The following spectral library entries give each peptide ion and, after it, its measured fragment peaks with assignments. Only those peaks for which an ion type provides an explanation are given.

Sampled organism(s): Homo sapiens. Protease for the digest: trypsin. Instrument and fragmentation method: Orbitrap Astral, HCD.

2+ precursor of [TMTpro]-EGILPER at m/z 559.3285
112.087 / 130 immonium R-NH3
157.108 / 36 y_1-H2O
158.093 / 94 y_1-NH3
175.119 / 999 y_1
199.107 / 110 int(PE-CO)
227.102 / 175 int(PE)
287.134 / 85 y_2-NH3
305.214 / 90 intact tag
383.204 / 41 y_3-H2O
384.187 / 565 y_3-NH3
401.215 / 332 y_3
406.261 / 58 a_1
434.255 / 135 b_1
491.279 / 336 b_2
497.271 / 105 y_4-NH3
514.299 / 81 y_4
576.370 / 180 a_3
604.364 / 514 b_3
684.401 / 740 y_6
717.447 / 540 b_4
943.539 / 150 b_6
Match probability: 95%

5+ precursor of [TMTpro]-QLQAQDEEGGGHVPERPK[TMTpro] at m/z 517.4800
110.071 / 83 immonium H
200.102 / 80 int(QA)
217.082 / 80 int(DE-CO)
227.065 / 35 int(DE-H2O)
242.149 / 44 int(LQ)
244.092 / 36 int(QD)
245.077 / 75 int(DE)
305.213 / 109 intact tag
352.741 / 38 y_3(2+)
389.568 / 33 y_7(3+)
405.280 / 86 a_1
427.582 / 42 y_9(3+)
433.273 / 999 b_1
446.591 / 86 y_10(3+)
451.319 / 50 y_1
465.787 / 591 y_5(2+)
489.609 / 62 y_11(3+)
515.321 / 122 y_6(2+)
546.358 / 350 b_2
548.374 / 35 y_2
583.852 / 69 y_7(2+)
612.363 / 60 y_8(2+)
613.645 / 47 y_14(3+)
637.325 / 76 y_15(3+)
640.873 / 126 y_9(2+)
669.382 / 319 y_10(2+)
674.414 / 68 b_3
733.906 / 137 y_11(2+)
745.448 / 36 b_4
789.419 / 70 y_12-H2O(2+)
798.423 / 86 y_12(2+)
855.938 / 170 y_13(2+)
911.453 / 41 y_14-NH3(2+)
930.569 / 70 y_5
971.496 / 78 b_6-NH3
Match probability: 99%

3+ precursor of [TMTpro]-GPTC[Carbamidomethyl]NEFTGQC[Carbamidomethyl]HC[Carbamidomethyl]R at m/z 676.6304
110.071 / 378 immonium H
120.081 / 910 immonium F
175.118 / 236 y_1
216.098 / 69 int(NE-CO)
221.128 / 71 int(FT-CO)
226.082 / 170 int(NE-H2O)
244.093 / 248 int(NE)
249.123 / 89 int(FT)
275.081 / 221 int(C[Carbamidomethyl]N)
298.097 / 111 int(C[Carbamidomethyl]H)
305.214 / 163 intact tag
335.149 / 370 y_2
362.236 / 999 b_1
372.136 / 108 y_5-NH3(2+)
409.163 / 224 y_6(2+)
455.181 / 143 y_3-NH3
459.687 / 97 y_7(2+)
472.207 / 342 y_3
532.342 / 216 a_3
533.220 / 92 y_8(2+)
542.325 / 369 b_3-H2O
560.337 / 967 b_3
615.211 / 109 y_4-NH3
632.238 / 383 y_4
692.370 / 114 a_4
720.367 / 467 b_4
743.271 / 114 y_5-NH3
760.295 / 150 y_5
800.287 / 136 y_6-NH3
817.320 / 853 y_6
834.411 / 309 b_5
901.341 / 94 y_7-NH3
918.368 / 803 y_7
935.460 / 99 a_6
963.454 / 416 b_6
1065.439 / 495 y_8
1194.473 / 112 y_9
1308.529 / 127 y_10
Match probability: 99%

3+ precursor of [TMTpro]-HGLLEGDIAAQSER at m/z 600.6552
110.072 / 171 immonium H
158.092 / 71 y_1-NH3
175.119 / 336 y_1
215.139 / 83 int(LE-CO)
221.640 / 599 b_1(2+)
243.133 / 112 int(LE)
250.150 / 983 b_2(2+)
284.087 / 74 int(EGD-H2O)
286.140 / 87 int(GDI)
300.154 / 83 int(LEG)
302.098 / 113 int(EGD)
304.161 / 80 y_2
305.214 / 80 intact tag
306.692 / 999 b_3(2+)
363.235 / 208 b_4(2+)
374.167 / 112 y_3-NH3
391.192 / 119 y_3
414.277 / 82 a_1
415.181 / 68 int(LEGD)
427.756 / 235 b_5(2+)
442.273 / 265 b_1
456.265 / 60 b_6(2+)
499.294 / 928 b_2
502.223 / 93 y_4-NH3
504.775 / 98 b_7-H2O(2+)
513.780 / 591 b_7(2+)
519.250 / 149 y_4
584.384 / 208 a_3
590.287 / 448 y_5
612.377 / 890 b_3
644.298 / 55 y_6-NH3
661.323 / 973 y_6
725.466 / 73 b_4
774.410 / 461 y_7
854.509 / 61 b_5
889.432 / 155 y_8
946.455 / 811 y_9
1026.553 / 201 b_7
1057.488 / 100 y_10-H2O
1075.501 / 439 y_10
1188.585 / 184 y_11
Match probability: 99%